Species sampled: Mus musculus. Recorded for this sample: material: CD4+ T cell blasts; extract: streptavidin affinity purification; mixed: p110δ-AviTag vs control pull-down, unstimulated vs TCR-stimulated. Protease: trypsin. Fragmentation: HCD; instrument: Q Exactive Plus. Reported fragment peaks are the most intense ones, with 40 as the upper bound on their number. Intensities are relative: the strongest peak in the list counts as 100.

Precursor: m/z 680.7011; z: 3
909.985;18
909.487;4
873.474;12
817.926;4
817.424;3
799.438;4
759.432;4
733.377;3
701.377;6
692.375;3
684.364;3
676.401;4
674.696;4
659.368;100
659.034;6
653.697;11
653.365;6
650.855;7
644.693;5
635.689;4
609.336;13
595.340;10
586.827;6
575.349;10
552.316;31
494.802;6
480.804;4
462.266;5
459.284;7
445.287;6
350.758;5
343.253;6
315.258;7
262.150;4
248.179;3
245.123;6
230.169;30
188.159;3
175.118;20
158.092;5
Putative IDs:
- [+229.1629]-IK[+229.1629]GC[+57.0215]ADNM[+15.9949]TLTVSR: 99%
Modifications: a TMT 6/10/11-plex tag on the N-terminus, a TMT 6/10/11-plex tag on K2, carbamidomethylation on C4 and oxidation on M8; Error: -4.6 ppm; Matched intensity: 70%; Cleavages seen: 11 of 13; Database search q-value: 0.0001; From protein: PDZ and LIM domain protein 1 (Pdlim1, O70400); Species: Mus musculus; Precursor neutral mass: 2039.081 Da; Order taken from the database: G3-C4, T11-V12
Peaks accounted for: y1 +R (175.12) | y2 +S (262.15) | y4 +TV (462.27) | y5 +L (575.35) | y6 +T (676.40) | b1 +[+229.1629]-I (343.25) | b2(2+) +K[+229.1629] (350.76) | b4(2+) +GC[+57.0215] (459.28) | b5(2+) +A (494.80) | b6(2+) +D (552.32) | b7(2+) +N (609.34) | b9(2+) +M[+15.9949]T (733.38) | y1-17 (158.09) | y2-17 (245.12) | y6-17 (659.37) | y7-64 (759.43) | y8-64 (873.47) | a1 (315.26) | precursor-18(3+) (674.70) | whole tag (230.17)